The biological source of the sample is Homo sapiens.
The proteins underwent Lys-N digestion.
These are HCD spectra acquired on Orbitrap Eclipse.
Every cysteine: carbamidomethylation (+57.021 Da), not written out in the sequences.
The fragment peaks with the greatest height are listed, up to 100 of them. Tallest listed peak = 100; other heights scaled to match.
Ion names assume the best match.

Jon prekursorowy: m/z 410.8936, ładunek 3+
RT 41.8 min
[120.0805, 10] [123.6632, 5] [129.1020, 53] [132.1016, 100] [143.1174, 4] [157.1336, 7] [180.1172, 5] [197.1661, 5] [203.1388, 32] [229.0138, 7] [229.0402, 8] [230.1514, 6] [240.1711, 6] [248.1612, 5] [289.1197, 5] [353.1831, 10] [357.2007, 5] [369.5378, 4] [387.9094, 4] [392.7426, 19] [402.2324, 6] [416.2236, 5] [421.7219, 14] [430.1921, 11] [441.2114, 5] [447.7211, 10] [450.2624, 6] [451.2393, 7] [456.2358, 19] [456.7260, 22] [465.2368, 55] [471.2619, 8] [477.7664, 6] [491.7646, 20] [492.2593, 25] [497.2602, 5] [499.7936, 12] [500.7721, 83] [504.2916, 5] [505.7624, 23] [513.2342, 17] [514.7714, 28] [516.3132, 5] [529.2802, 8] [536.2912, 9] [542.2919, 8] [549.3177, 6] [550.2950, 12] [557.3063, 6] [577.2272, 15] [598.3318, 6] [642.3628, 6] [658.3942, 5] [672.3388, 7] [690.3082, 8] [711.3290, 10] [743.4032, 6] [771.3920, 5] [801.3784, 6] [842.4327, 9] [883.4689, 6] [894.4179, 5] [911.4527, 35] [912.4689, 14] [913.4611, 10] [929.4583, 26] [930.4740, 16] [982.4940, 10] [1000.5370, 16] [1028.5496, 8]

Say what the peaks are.
132.1016 is y1 +L; 203.1388 is y2 +A; 471.2619 is b4; 357.2007 is b6++ +LE; 842.4327 is b7 +E; 421.7219 is b7++; 929.4583 is b8 +S; 465.2368 is b8++; 514.7714 is b9++ +V; 550.2950 is b10++ +A; 911.4527 is b8-H2O; 456.2358 is b8-H2O++; 456.7260 is b8-NH3++; 505.7624 is b9-H2O++; 230.1514 is a2

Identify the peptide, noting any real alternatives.
KEGRLEESVAL
Conf.: high, 99%

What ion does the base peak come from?
The peak at m/z 132.1016 is assigned to y1, which represents the last residue (L), charge 1+.

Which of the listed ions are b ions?
b4, b6, b7, b8, b9 and b10.

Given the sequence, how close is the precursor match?
Error in ppm: -2.1 (calculated m/z 410.8945).